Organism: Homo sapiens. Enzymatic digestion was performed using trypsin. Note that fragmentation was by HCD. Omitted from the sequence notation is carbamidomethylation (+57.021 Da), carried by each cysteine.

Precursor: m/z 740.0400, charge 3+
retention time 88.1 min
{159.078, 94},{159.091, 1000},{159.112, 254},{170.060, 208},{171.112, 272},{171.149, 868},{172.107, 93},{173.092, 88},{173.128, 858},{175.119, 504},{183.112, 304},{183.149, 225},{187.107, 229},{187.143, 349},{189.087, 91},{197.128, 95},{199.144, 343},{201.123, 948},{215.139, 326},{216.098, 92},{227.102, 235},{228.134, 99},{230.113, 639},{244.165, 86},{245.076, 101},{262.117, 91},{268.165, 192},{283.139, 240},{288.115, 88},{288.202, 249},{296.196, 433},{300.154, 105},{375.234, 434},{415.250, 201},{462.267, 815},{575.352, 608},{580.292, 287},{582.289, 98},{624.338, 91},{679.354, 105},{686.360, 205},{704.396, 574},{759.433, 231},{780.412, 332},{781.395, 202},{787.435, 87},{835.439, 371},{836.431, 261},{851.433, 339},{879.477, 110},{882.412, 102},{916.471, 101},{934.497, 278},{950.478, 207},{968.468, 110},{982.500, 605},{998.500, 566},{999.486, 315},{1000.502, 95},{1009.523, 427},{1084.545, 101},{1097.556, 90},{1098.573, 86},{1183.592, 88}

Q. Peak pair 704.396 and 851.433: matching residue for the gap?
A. Peak-to-peak difference 147.037; matches methionine (M) with oxidation, residue mass 147.035.

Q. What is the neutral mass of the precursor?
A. 2217.098 Da, found by subtracting 1.00728 from the m/z and multiplying the difference by 3.

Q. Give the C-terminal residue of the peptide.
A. Arginine, i.e. R.

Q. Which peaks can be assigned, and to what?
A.
- y1+ +R, 175.119
- y2+ +L, 288.202
- y3+ +S, 375.234
- y4+ +S, 462.267
- y5+ +L, 575.352
- y6+ +E, 704.396
- y7+ +M[Oxidation], 851.433
- b2+ +VT, 201.123
- b4+ +IT, 415.250
- b7+ +RDT, 787.435
- y18-H2O++, 1000.502
- b2-H2O+, 183.112
- b3-H2O+, 296.196
- a2+, 173.128
- a7+, 759.433

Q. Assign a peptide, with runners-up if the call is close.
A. VTITRDTSASTAYM[Oxidation]ELSSLR (99%)

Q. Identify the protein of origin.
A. Immunoglobulin heavy variable 1-3 (IGHV1-3, A0A0C4DH29), residues 87 to 106.

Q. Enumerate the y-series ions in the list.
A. y1, y2, y3, y4, y5, y6 and y7.

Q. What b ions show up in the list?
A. b2, b4 and b7.

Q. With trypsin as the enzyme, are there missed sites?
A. 1; cleavage was missed after R5.